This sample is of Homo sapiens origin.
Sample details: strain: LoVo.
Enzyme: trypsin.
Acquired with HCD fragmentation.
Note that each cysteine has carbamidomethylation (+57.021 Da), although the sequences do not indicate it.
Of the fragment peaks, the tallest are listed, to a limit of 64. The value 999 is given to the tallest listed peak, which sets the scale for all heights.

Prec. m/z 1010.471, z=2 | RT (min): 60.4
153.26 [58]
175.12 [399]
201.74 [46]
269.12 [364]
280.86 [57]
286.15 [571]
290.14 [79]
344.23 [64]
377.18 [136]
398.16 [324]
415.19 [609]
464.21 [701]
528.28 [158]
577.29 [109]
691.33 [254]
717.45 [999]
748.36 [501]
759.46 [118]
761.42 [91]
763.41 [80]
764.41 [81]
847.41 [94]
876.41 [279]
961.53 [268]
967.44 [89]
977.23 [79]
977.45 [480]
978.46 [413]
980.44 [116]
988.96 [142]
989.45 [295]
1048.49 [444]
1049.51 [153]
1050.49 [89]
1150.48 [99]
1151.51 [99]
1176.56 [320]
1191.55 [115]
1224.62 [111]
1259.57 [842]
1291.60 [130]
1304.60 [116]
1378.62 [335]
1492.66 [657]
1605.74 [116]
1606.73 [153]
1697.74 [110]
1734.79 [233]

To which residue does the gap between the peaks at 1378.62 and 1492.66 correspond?
The difference is 114.04, which corresponds to asparagine (N), residue mass 114.04.

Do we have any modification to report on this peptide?
Yes, specifically carbamylation on the N-terminus.

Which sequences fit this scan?
(+43.01)-NKEINSDQATQGNISSDR (0.99)

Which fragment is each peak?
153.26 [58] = none
175.12 [399] = y1
201.74 [46] = none
269.12 [364] = b2-NH3
280.86 [57] = none
286.15 [571] = b2
290.14 [79] = y2
344.23 [64] = none
377.18 [136] = y3
398.16 [324] = b3-NH3
415.19 [609] = b3
464.21 [701] = y4
528.28 [158] = b4
577.29 [109] = y5
691.33 [254] = y6
717.45 [999] = none
748.36 [501] = y7
759.46 [118] = none
761.42 [91] = none
763.41 [80] = none
764.41 [81] = none
847.41 [94] = none
876.41 [279] = y8
961.53 [268] = none
967.44 [89] = none
977.23 [79] = none
977.45 [480] = y9
978.46 [413] = none
980.44 [116] = none
988.96 [142] = none
989.45 [295] = none
1048.49 [444] = y10
1049.51 [153] = none
1050.49 [89] = none
1150.48 [99] = none
1151.51 [99] = none
1176.56 [320] = y11
1191.55 [115] = none
1224.62 [111] = none
1259.57 [842] = none
1291.60 [130] = y12
1304.60 [116] = none
1378.62 [335] = y13
1492.66 [657] = y14
1605.74 [116] = y15
1606.73 [153] = none
1697.74 [110] = none
1734.79 [233] = y16

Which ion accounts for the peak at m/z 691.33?
m/z 691.33 is assigned as y6, that is, the last 6 residues (NISSDR), charge 1+.

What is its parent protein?
Sister chromatid cohesion protein PDS5 homolog A (PDS5A, Q29RF7), residues 1218 to 1235.